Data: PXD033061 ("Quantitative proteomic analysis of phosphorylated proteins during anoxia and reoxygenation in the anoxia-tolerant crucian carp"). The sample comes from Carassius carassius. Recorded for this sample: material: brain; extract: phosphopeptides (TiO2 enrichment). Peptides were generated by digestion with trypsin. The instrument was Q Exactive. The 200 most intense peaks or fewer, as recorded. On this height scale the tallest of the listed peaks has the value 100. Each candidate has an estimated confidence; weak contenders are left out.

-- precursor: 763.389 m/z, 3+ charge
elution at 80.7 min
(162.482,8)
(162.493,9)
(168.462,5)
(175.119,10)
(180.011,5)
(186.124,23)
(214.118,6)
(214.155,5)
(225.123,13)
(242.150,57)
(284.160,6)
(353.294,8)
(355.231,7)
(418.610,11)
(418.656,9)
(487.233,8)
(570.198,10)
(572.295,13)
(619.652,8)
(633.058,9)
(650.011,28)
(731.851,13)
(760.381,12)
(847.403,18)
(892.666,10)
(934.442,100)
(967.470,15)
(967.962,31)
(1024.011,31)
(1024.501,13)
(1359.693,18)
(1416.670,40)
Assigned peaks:
ion	m/z
y1 +R	175.12
y4 +PYH	572.30
y6 +TS	760.38
y7 +S	847.40
y8 +S	934.44
y13	1416.67
y18^2	967.47
y19^2 +L	1024.01
b2 +LQ	242.15
b3 +L	355.23
b2-17	225.12
a2	214.16
Proposed sequence: LQLSTSLEGPSQISSTSPYHR, probability 90%
Matched intensity: 57%
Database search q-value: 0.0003
From protein: Calcium/calmodulin-dependent protein kinase type 1-like (LOC113096995, A0A6P6PAQ0)
Stretches of unproven order: L1-Q2, S4-E8, G9-I13, T16-S17, P18-H20